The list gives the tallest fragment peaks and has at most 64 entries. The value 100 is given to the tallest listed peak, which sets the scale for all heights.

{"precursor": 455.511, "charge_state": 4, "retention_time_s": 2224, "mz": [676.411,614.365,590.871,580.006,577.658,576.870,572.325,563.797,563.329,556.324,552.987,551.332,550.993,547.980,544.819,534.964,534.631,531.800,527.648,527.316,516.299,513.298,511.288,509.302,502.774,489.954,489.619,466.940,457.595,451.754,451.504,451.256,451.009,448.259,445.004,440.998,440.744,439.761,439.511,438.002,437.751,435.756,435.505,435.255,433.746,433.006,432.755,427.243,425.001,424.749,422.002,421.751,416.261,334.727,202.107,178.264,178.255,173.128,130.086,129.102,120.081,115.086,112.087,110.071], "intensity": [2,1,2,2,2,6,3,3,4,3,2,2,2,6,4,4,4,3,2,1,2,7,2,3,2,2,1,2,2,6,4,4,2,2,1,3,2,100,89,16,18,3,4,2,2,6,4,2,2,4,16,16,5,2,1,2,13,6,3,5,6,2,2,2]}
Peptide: SLRM[Oxidation]ARANARLFGIRA (0.90)
Elemental formula: C77H135N29O20S
Theoretical neutral mass: 1818.0159 Da
Explained intensity: 55%
Bond coverage: 5 of 15
Source protein: Large ribosomal subunit protein eL13 (RPL13, P26373)
Position in protein: 181-196
Taxon: Homo sapiens
Measured neutral mass: 1818.015 Da
Order taken from the database: S1-R6, N8-R10, G13-A16
Peak identities:
mz,ion
416.26,y4
563.33,y5
676.41,y6
509.30,y9++
544.82,y10++
563.80,b10-NH3++
173.13,a2
439.51,parent-CH4SO++++
451.01,parent-H2O++++
451.26,parent-NH3++++
112.09,immonium R-NH3
120.08,immonium F
439.76,parent-CH4SO++++ 13C
451.50,parent-NH3++++ 13C
451.75,parent-NH3++++ 13C2

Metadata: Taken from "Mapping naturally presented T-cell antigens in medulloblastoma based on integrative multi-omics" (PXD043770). Species: Homo sapiens. Sample conditions: material: brain tumor tissue; clinical group: medulloblastoma; extract: HLA class II immunoprecipitation (Tü39 and L243). Protease treatment was omitted before the peptides were measured. Which instrument and fragmentation? Orbitrap Fusion Lumos and HCD.